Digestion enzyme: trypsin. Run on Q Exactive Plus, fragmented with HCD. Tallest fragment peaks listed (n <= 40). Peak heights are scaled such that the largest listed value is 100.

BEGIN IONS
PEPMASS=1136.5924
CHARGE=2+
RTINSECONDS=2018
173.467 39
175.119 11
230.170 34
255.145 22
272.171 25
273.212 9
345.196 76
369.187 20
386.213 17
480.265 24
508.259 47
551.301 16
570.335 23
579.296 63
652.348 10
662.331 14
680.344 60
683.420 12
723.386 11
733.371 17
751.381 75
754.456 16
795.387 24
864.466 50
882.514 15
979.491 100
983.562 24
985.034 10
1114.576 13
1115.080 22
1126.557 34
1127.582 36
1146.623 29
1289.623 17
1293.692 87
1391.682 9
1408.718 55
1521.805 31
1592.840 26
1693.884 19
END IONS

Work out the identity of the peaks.
175.119,y1 +R
272.171,y2 +P
386.213,y3 +N
570.335,y5 +AI
683.420,y6 +I
754.456,y7 +A
882.514,y8 +Q
983.562,y9 +T
1146.623,y10 +Y
1293.692,y11 +F
1408.718,y12 +D
1521.805,y13 +I
1592.840,y14 +A
1693.884,y15 +T
345.196,b1 +(tmt)-D
508.259,b2 +Y
579.296,b3 +A
680.344,b4 +T
751.381,b5 +A
864.466,b6 +I
979.491,b7 +D
1126.557,b8 +F
1289.623,b9 +Y
255.145,y2-NH3
369.187,y3-NH3
1391.682,y12-NH3
662.331,b4-H2O
733.371,b5-H2O
480.265,a2
551.301,a3
652.348,a4
723.386,a5
1127.582,precursor-H2O²⁺
230.170,whole tag

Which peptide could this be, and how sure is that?
1. (tmt)-DYATAIDFYTQAIAINPR [99%]

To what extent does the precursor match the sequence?
Theory gives m/z 1136.5942; the error is then -1.6 ppm.

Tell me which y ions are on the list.
y1, y2, y3, y5, y6, y7, y8, y9, y10, y11, y12, y13, y14 and y15.